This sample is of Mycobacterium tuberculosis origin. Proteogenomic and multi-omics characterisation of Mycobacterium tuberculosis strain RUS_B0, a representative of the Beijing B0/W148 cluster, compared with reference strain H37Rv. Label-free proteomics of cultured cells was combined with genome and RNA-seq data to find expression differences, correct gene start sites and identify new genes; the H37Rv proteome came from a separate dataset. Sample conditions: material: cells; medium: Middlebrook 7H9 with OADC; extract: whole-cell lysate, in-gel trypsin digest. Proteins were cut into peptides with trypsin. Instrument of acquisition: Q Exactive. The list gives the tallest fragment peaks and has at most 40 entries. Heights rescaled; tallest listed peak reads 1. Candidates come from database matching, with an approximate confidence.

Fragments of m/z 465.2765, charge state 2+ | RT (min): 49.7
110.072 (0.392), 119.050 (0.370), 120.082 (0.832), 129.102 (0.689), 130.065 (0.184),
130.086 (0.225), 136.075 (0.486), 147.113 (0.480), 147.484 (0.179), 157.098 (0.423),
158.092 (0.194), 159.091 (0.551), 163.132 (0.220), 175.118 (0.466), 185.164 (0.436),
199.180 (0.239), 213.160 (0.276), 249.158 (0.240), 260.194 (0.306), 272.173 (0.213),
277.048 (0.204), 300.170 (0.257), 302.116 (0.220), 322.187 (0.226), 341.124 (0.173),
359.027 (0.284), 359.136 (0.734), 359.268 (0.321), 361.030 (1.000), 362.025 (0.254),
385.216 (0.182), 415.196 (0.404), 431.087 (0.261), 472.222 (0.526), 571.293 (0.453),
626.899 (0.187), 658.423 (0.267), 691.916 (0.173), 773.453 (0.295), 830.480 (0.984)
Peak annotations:
ion	m/z
a2	129.102
y1-17	130.086
y1	147.113
b2	157.098
immonium W	159.091
y2	260.194
GDW internal	359.136
y3	359.268
DWL internal	415.196
GDWL internal	472.222
b5	571.293
y5	658.423
y6	773.453
y7	830.480
Likeliest peptide: VGDWLVIK 99%
Modified residues: none | Elemental formula: C45H72N10O11 | Precursor mass error: +0.3 ppm | Explained intensity: 45% | Backbone bonds with an ion: 6 of 7 | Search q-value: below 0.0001 | Source protein: Uncharacterized protein Rv0569 (Rv0569, P9WM83) | Residues: 5-12 | Neutral mass: 928.538 Da | Residues the ladder does not order: W4-L5